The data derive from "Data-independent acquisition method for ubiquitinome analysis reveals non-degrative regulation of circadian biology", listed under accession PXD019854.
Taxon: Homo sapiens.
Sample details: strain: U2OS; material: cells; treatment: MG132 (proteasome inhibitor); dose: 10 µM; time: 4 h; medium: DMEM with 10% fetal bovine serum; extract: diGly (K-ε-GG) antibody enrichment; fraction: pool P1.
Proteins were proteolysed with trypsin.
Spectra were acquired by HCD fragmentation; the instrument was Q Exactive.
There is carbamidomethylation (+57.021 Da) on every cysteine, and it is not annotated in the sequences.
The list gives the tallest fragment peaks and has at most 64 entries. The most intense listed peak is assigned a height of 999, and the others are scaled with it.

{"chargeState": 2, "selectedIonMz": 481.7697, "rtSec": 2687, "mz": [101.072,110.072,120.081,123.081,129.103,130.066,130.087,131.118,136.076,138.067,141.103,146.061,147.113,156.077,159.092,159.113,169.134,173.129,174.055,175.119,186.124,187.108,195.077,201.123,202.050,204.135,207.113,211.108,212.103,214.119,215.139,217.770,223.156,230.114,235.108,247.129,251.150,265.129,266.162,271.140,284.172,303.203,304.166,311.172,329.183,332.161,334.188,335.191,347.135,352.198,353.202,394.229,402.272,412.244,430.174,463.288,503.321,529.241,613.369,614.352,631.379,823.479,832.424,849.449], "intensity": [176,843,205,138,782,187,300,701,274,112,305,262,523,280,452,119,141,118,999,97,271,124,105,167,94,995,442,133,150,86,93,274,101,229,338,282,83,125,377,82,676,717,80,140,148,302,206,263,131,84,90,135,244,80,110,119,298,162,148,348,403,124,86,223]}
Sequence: LW[Dioxidation]QTVVGK - 0.90
Modifications: dioxidation on W2 | Elemental formula: C44H71N11O13 | Theoretical neutral mass: 961.5233 Da | Mass error: +1.6 ppm | Intensity explained: 40% | From protein: Serine-threonine kinase receptor-associated protein (STRAP, Q9Y3F4) | Residues: 291-298 | Protein's organism: Homo sapiens | Neutral mass: 961.525 Da
Fragment ions: y2 204.135; y1-H2O 129.103; y3 303.203; y1 147.113; imm. W 159.092; y6 631.379; y6-NH3 614.352; b2 332.161; y1-NH3 130.087; y5 503.321; y2-H2O 186.124; y4 402.272; y7 849.449; imm. Q 101.072; int QTV 329.183; y6-H2O 613.369; int QTV-H2O 311.172; y2-NH3 187.108; y7-NH3 832.424; a2 304.166